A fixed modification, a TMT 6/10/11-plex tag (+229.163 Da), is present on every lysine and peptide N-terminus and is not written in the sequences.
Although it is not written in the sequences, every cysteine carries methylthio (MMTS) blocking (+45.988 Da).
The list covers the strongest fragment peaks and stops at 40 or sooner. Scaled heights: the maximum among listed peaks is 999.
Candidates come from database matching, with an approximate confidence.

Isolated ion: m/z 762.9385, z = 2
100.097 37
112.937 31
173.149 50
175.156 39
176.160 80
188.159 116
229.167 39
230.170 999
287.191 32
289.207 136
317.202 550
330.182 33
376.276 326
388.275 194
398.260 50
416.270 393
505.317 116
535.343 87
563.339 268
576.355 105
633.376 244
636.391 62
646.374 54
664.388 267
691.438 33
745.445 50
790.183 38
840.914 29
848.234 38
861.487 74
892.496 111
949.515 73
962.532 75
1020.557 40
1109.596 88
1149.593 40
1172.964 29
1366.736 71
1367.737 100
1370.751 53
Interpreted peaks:
  230.170 tag ion
  289.207 a1
  317.202 b1
  376.276 y1
  388.275 a2
  398.260 b2-18
  416.270 b2
  505.317 y2
  535.343 a3
  563.339 b3
  576.355 y3
  633.376 y4
  636.391 a4
  646.374 b4-18
  664.388 b4
  745.445 b5-18
  861.487 y6
  892.496 b6
  949.515 b7
  962.532 y7
  1020.557 b8
  1109.596 y8
  1149.593 b9
Ranking:
  SVFTVEGAEK (99%)
Modified residues: only the fixed ones
Precursor mass error: +1.5 ppm
Intensity explained: 84%
Cleavages seen: 8 of 9
Protein's organism: Oryctolagus cuniculus
Precursor neutral mass: 1523.862 Da

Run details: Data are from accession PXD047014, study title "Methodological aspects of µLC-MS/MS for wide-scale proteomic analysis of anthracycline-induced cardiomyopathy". Species of origin: Oryctolagus cuniculus. Experimental condition: strain: New Zealand White; material: left ventricular myocardium; tmt channels: daunorubicin-treated and saline control, 3 animals each. The proteins underwent trypsin digestion. Fragmentation was carried out by HCD, with Q Exactive as the instrument.